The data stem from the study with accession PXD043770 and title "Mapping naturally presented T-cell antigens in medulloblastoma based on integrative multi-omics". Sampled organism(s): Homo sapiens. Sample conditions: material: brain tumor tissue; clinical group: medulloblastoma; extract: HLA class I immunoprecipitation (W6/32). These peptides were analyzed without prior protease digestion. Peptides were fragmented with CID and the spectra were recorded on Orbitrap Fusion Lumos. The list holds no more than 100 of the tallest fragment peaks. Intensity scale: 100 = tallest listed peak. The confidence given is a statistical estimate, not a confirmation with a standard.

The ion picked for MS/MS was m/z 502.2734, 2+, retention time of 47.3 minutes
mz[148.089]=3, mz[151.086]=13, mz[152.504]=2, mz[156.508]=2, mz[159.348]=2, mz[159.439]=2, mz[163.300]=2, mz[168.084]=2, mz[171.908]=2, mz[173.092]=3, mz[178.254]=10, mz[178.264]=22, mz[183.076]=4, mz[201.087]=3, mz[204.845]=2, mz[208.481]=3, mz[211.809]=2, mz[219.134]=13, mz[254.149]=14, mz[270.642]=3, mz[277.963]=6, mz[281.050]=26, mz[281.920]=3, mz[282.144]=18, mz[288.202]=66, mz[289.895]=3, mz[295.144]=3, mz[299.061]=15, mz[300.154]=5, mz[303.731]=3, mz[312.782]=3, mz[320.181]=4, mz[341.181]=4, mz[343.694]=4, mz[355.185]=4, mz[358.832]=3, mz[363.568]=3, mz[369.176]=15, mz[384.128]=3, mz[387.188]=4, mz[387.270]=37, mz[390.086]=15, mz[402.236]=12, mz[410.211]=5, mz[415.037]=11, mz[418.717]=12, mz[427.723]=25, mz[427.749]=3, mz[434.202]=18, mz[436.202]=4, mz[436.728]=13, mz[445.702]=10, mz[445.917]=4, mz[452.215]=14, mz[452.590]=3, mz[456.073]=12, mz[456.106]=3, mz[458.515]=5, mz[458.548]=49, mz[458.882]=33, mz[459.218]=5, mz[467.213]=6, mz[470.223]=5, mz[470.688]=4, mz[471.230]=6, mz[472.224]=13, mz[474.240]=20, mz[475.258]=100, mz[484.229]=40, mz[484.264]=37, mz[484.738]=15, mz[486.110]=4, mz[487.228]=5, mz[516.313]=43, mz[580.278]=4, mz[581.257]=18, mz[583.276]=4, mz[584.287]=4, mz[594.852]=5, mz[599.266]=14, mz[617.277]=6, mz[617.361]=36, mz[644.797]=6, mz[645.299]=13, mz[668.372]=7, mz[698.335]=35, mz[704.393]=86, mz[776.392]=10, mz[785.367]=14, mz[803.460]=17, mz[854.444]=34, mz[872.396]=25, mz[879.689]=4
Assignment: EAVSTEVRL (very strong, 99%)
Error: -2.3 ppm | Intensity explained: 36% | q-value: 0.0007 | Species: Homo sapiens
Explained peaks:
- a_2, 173.092
- b_2-H2O, 183.076
- b_2, 201.087
- b_3-H2O, 282.144
- y_2, 288.202
- b_3, 300.154
- y_6-H2O^2, 343.694
- b_4-H2O, 369.176
- b_4, 387.188
- y_3, 387.270
- y_7^2, 402.236
- b_8-H2O^2, 427.723
- b_8^2, 436.728
- b_5-H2O, 470.223
- y_4, 516.313
- b_6-H2O, 599.266
- b_6, 617.277
- y_5, 617.361
- b_7-H2O, 698.335
- y_6, 704.393
- y_7, 803.460